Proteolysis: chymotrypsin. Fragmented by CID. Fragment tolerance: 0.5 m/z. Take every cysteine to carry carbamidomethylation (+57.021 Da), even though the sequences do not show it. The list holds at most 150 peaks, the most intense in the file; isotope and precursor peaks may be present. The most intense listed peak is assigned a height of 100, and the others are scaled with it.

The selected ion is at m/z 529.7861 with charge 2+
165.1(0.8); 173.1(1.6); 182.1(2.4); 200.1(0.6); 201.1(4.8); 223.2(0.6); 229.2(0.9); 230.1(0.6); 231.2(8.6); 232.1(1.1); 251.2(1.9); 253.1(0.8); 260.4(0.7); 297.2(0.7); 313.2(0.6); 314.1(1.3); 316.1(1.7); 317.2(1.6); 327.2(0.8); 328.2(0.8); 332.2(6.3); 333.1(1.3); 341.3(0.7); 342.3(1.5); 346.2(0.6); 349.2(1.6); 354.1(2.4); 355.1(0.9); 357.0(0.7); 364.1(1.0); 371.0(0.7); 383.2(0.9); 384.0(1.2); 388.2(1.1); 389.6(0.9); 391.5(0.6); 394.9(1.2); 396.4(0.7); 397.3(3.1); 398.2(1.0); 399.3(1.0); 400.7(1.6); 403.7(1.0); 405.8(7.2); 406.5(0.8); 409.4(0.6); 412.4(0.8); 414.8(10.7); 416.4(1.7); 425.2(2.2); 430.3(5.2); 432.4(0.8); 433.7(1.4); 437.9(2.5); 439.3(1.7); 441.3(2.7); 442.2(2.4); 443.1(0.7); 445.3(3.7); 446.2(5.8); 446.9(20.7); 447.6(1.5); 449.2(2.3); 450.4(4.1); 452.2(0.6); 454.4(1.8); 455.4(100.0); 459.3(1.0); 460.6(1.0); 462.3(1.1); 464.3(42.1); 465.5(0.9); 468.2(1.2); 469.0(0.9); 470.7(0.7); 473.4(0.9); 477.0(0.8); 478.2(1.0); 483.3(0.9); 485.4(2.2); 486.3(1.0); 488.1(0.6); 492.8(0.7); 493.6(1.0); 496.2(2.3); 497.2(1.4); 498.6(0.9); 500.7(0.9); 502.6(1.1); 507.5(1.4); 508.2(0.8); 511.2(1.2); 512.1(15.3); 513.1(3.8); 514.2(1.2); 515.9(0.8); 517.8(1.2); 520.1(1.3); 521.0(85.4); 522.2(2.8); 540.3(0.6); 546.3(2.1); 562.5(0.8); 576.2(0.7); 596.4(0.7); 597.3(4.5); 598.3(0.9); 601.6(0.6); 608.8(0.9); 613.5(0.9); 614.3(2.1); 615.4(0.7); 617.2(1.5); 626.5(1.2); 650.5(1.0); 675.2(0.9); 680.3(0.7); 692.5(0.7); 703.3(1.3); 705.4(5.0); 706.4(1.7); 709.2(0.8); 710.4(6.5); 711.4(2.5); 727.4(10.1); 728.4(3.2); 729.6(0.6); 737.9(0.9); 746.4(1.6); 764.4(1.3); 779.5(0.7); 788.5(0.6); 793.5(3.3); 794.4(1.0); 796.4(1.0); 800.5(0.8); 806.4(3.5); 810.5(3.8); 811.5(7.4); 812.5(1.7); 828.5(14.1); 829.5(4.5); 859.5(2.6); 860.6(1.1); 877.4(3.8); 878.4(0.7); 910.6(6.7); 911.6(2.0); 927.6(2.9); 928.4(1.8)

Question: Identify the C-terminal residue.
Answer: Tyrosine, i.e. Y.

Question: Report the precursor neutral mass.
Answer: Applying (m/z − 1.00728) × 2 yields 1057.558 Da.

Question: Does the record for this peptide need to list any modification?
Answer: No.

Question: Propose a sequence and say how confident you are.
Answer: LGAHAAAITAY
ID confidence: 0.95
Other possibilities: none in contention

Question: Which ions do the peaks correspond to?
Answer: precursor-H2O²⁺ 521.0 | y10-H2O²⁺ 464.3 | b8 705.4 | b10 877.4 | b9 806.4 | y10-H2O 927.6 | b10-H2O 859.5 | y1 182.1 | y3 354.1 | y4-H2O 449.2 | y10-H2O 13C 928.4 | b8 13C 706.4 | b10-H2O 13C 860.6 | b10 13C 878.4

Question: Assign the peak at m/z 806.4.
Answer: The ion at m/z 806.4 is b9, corresponding to the first 9 residues (LGAHAAAIT), charge 1+.